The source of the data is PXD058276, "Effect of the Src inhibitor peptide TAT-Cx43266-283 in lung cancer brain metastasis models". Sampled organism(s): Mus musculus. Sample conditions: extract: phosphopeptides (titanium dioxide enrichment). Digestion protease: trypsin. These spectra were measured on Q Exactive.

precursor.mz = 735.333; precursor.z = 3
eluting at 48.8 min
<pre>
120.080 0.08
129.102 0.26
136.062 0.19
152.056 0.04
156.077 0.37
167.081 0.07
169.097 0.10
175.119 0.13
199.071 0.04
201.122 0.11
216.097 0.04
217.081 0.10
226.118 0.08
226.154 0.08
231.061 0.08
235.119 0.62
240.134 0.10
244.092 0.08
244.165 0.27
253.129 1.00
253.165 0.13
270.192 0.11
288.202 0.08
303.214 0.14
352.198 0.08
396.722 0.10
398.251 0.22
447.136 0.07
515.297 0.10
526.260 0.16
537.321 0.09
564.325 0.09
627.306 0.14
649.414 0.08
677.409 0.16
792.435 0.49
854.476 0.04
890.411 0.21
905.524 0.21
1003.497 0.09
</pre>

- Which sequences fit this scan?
  IRQPS[+79.9663]IDLTDDDQTSSVPH, confident, 99%

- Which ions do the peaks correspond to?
  156.08 is y1, 253.13 is y2, 352.20 is y3, 526.26 is y5, 627.31 is y6, 270.19 is b2, 398.25 is b3, 890.41 is b7, 1003.50 is b8, 235.12 is y2-18, 253.17 is b2-17, 564.33 is b5-98, 677.41 is b6-98, 792.44 is b7-98, 396.72 is b7-98^2, 905.52 is b8-98, 199.07 is internal-TD-18, 216.10 is internal-DQ-28, 217.08 is internal-TD, 226.12 is internal-QP, 231.06 is internal-DD, 244.09 is internal-DQ, 447.14 is internal-TDDD

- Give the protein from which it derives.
  Centrosomal protein of 170 kDa (Cep170, Q6A065), residues 1004 to 1022.

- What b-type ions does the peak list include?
  b2, b3, b7 and b8.